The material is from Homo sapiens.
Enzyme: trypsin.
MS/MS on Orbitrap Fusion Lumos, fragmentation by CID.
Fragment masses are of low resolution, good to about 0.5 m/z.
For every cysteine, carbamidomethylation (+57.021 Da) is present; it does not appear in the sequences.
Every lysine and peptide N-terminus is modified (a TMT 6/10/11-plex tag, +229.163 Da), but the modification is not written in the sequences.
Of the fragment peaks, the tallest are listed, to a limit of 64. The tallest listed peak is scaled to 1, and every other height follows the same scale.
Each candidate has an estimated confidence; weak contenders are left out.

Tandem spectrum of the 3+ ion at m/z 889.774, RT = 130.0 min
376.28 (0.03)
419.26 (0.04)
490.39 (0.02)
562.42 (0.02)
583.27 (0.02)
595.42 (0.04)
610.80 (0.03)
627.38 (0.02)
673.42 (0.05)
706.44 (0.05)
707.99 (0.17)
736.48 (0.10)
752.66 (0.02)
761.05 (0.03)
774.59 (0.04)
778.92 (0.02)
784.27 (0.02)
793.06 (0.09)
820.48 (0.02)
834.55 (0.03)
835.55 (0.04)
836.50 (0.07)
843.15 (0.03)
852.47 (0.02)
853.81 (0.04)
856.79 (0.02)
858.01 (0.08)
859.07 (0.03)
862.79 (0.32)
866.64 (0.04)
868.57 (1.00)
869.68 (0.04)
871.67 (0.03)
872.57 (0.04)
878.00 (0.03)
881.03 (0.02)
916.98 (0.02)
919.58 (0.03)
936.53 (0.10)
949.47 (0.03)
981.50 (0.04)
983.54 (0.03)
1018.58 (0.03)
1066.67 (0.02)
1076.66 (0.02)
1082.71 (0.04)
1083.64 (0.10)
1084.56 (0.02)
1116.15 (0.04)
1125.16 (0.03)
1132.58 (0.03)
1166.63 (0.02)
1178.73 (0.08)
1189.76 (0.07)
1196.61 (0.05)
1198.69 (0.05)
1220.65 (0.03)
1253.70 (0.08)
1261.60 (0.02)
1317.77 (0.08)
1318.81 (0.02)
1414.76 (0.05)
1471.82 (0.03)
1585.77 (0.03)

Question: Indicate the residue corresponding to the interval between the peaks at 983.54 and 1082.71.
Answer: gap=99.17; residue=valine (V); residue mass=99.07

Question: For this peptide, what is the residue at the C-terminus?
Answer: Arginine [R].

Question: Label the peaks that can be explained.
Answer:
y12²⁺	707.99
y9	1083.64
y13²⁺	736.48
y8	936.53
b13²⁺	793.06
y11	1317.77
b9-H2O	1178.73
b10	1253.70
b6	836.50
y6	706.44
b9	1196.61
b5	673.42
b20²⁺	1198.69
y12	1414.76
y7	835.55
b16²⁺	981.50
b14²⁺	866.64
b8	1082.71
y3	419.26
b19²⁺	1125.16
b7	983.54
y13	1471.82
y10	1220.65
y15²⁺	843.15
y14	1585.77
y8-NH3	919.58
y9+i	1084.56
y11+i	1318.81

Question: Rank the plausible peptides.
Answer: GSEGLYM[Oxidation]VNGPPHFTESTVFPR (prob. 0.99)